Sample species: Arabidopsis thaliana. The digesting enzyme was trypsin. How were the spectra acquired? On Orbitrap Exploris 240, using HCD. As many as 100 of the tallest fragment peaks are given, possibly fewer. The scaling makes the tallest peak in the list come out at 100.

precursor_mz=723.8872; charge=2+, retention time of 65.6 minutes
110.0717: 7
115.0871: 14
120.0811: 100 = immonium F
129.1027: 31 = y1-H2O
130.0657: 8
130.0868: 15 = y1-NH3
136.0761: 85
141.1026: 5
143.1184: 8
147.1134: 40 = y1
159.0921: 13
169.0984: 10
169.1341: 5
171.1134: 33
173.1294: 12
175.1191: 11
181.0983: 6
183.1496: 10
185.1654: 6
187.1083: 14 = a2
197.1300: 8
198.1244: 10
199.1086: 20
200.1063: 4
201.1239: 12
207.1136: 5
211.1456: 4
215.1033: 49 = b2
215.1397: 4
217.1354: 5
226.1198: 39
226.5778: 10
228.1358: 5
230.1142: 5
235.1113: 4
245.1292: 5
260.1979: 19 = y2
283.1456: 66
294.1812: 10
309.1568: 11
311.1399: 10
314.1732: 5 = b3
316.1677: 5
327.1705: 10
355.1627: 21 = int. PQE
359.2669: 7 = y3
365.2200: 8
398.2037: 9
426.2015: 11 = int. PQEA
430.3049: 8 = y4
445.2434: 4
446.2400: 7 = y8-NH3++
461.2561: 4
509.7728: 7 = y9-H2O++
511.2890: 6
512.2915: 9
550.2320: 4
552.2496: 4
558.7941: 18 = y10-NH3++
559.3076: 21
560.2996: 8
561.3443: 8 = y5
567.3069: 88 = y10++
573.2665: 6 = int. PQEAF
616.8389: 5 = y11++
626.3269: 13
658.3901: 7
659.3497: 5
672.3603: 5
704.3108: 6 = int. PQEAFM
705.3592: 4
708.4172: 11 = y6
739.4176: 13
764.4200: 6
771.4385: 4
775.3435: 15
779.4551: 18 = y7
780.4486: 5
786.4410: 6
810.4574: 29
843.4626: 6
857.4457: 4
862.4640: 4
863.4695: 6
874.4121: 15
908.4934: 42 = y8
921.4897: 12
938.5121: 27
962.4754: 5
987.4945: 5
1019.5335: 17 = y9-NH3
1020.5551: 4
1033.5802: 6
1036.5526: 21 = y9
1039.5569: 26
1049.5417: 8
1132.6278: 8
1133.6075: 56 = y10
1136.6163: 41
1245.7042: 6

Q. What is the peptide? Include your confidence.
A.
1. VDVPQEAFMAVLK (confidence 99%)

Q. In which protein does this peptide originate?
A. Translation factor GUF1 homolog, chloroplastic (At5g08650, Q9FNM5), residues 663 to 675.

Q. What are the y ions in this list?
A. y1, y2, y3, y4, y5, y6, y7, y8, y9, y10 and y11.